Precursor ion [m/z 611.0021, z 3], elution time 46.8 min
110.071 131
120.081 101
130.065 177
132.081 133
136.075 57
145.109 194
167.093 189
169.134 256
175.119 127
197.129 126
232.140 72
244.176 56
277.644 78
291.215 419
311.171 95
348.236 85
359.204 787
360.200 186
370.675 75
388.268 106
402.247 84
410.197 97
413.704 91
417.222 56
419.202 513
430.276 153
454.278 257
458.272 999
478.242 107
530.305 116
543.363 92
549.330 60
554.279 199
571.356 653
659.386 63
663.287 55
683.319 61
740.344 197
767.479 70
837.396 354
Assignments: 175.119 (y1), 360.200 (y3), 554.279 (y4), 277.644 (y4 2+), 683.319 (y5), 740.344 (y6), 370.675 (y6 2+), 837.396 (y7), 419.202 (y7 2+), 244.176 (b1), 359.204 (b2), 458.272 (b3), 571.356 (b4), 767.479 (b6), 410.197 (y7-H2O 2+), 430.276 (a3), 543.363 (a4), 169.134 (internal-PV-CO), 197.129 (internal-PV), 311.171 (internal-PVN), 663.287 (internal-PGEH[+57.0215]GQ), 110.071 (immonium H), 145.109 (cleaved tag)
Top candidate: [+144.1021]-VDVIPVNLPGEH[+57.0215]GQR, leaning
Observed mass: 1829.984 Da

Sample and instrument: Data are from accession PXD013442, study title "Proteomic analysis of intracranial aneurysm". Material from Homo sapiens was analysed. Sample conditions: material: brain vessel tissue; groups in itraq mix: control and three intracranial aneurysm subgroups (pooled). For digestion, trypsin was used. Spectra were recorded on LTQ Orbitrap using HCD fragmentation.